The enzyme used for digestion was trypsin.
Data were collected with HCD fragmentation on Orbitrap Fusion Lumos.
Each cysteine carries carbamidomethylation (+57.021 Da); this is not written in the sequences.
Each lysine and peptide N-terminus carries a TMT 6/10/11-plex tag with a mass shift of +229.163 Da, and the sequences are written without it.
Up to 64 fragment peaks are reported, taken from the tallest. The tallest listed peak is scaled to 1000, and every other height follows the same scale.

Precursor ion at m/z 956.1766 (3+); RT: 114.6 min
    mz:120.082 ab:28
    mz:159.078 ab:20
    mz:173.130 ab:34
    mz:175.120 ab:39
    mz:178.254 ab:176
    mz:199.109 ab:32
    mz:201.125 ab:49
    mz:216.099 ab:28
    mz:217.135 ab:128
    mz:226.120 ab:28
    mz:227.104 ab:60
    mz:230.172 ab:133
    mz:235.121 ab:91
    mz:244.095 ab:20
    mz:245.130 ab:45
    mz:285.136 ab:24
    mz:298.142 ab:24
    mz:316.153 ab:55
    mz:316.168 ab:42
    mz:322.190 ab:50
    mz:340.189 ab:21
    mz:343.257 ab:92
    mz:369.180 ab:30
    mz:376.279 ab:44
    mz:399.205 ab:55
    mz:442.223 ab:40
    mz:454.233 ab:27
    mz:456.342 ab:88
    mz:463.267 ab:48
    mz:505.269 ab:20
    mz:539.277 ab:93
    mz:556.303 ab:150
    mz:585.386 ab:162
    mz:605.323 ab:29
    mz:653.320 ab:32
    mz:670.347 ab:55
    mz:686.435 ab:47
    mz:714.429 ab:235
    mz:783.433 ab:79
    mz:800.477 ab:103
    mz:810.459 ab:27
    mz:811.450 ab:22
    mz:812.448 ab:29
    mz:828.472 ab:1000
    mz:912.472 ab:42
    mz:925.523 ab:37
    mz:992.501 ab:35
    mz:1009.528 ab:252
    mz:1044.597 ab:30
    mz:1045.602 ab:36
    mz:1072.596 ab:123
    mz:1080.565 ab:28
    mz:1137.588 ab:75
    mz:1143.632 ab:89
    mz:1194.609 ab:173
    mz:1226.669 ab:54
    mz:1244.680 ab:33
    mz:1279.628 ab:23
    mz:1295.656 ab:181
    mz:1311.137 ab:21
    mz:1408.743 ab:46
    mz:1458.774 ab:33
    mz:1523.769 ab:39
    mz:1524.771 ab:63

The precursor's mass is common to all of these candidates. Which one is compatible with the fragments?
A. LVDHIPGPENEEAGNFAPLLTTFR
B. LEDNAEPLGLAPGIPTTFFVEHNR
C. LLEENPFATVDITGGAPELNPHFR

Candidate C, LLEENPFATVDITGGAPELNPHFR.

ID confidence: near certain, 99%
Peak labels:
b5 828.472
y8 1009.528
b4 714.429
y12 1295.656
y11 1194.609
b3 585.386
y4 556.303
tag ion 230.172
internal-PF-CO 217.135
b7 1072.596
a5 800.477
y4-NH3 539.277
b1 343.257
internal-PH 235.121
b8 1143.632
b2 456.342
y6 783.433
y10 1137.588
y14 isotope 1524.771
internal-PE 227.104
y5 670.347
internal-TVD 316.153
b9-H2O 1226.669
y2 322.190
internal-TV 201.125
a4 686.435
y13 1408.743
internal-PF 245.130
y7 912.472
internal-PFA 316.168
y3-NH3 442.223
y14 1523.769
y1 175.120
b6 925.523
a7 isotope 1045.602
y8-NH3 992.501
internal-TV-CO 173.130
b9 1244.680
b11 1458.774
internal-PE-CO 199.109
y5-NH3 653.320
a7 1044.597
internal-TGG 216.099
immonium F 120.082
y9 1080.565
internal-GAP 226.120
internal-PELN 454.233
b5-H2O 810.459
internal-APE 298.142
internal-HF 285.136
b5-NH3 811.450
internal-PEL 340.189
y8++ 505.269
internal-EN 244.095
internal-TG 159.078